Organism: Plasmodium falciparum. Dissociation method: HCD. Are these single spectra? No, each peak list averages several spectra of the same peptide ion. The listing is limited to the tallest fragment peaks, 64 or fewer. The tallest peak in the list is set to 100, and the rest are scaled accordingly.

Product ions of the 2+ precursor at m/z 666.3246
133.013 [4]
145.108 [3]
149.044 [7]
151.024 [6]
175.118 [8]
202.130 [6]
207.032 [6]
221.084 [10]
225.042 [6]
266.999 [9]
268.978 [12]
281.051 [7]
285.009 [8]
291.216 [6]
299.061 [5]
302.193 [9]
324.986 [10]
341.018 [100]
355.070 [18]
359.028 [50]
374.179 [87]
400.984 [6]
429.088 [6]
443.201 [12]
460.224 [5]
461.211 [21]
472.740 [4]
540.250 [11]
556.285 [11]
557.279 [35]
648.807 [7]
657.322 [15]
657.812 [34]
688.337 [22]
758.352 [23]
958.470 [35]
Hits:
1) [+144.1021]-GGDSINSPGNNR | firm
Modifications: an iTRAQ 4-plex tag on the N-terminus
Chemical formula: C49[13C]3H86N19[15N]O21
Calculated mass: 1330.6347 Da
Explained intensity: 52%
Cleavages seen: 8 of 11
Fragment matches:
m/z 145.11: intact tag
m/z 175.12: y1
m/z 202.13: b1
m/z 374.18: b3
m/z 443.20: b4-H2O
m/z 460.22: y4
m/z 461.21: b4
m/z 540.25: y5-NH3
m/z 556.29: b5-H2O
m/z 557.28: y5
m/z 657.32: precursor-H2O^2
m/z 657.81: precursor-NH3^2
m/z 688.34: b6
m/z 758.35: y7
m/z 958.47: y9